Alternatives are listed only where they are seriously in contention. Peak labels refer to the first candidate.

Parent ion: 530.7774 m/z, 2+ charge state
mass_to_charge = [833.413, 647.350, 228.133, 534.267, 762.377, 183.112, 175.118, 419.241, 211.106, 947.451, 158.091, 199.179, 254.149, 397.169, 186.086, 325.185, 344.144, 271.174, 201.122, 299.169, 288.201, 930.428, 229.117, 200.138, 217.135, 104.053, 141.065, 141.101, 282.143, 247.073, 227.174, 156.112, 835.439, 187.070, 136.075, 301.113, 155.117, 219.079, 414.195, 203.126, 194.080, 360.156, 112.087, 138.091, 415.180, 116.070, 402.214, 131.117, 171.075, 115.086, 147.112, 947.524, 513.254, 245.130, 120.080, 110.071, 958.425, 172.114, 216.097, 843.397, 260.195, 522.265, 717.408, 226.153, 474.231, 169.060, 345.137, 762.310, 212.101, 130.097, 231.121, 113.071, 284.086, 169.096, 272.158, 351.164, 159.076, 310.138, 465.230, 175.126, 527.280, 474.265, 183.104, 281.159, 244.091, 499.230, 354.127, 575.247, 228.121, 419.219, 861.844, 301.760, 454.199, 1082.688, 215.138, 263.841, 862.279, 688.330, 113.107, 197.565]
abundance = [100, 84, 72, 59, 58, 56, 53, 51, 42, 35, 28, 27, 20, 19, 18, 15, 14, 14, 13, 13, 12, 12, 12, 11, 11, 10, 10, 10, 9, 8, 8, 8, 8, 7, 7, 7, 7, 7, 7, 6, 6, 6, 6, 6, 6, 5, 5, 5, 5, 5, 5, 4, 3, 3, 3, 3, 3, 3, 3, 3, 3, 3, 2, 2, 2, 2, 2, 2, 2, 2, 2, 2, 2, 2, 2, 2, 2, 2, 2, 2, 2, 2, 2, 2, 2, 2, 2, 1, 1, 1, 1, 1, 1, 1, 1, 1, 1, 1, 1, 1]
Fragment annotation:
175.118 → y1
288.201 → y2
419.241 → y3
534.267 → y4
647.350 → y5
762.377 → y6
833.413 → y7
947.451 → y8
474.231 → y8++
228.133 → b2
299.169 → b3
414.195 → b4
527.280 → b5
158.091 → y1-NH3
402.214 → y3-NH3
930.428 → y8-NH3
465.230 → y8-H2O++
211.106 → b2-NH3
281.159 → b3-H2O
282.143 → b3-NH3
397.169 → b4-NH3
200.138 → a2
271.174 → a3
522.265 → precursor-NH3++
159.076 → internal-AD-CO
186.086 → internal-NA
187.070 → internal-AD
201.122 → internal-DL-CO
217.135 → internal-ML-CO
219.079 → internal-DM-CO
229.117 → internal-DL
245.130 → internal-ML
247.073 → internal-DM
301.113 → internal-NAD
344.144 → internal-DLD
360.156 → internal-LDM
415.180 → internal-ADLD
104.053 → Imm-M
112.087 → Imm-R-NH3
Sequence: LNADLDMLR (99%)
PTMs: none; Theoretical neutral mass: 1059.5383 Da; Mass error: +1.9 ppm; Cleavages seen: 8 of 8; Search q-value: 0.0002; Order not shown by the fragments: none

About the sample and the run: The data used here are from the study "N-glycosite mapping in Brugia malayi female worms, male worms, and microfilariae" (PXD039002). Source species: Brugia malayi. The sample: material: whole worms; time: adult female; treatment: PNGase F deglycosylation in 18O water; extract: total tryptic peptides (no enrichment). Digestion of the proteins employed trypsin. Spectra were recorded on Q Exactive using HCD fragmentation.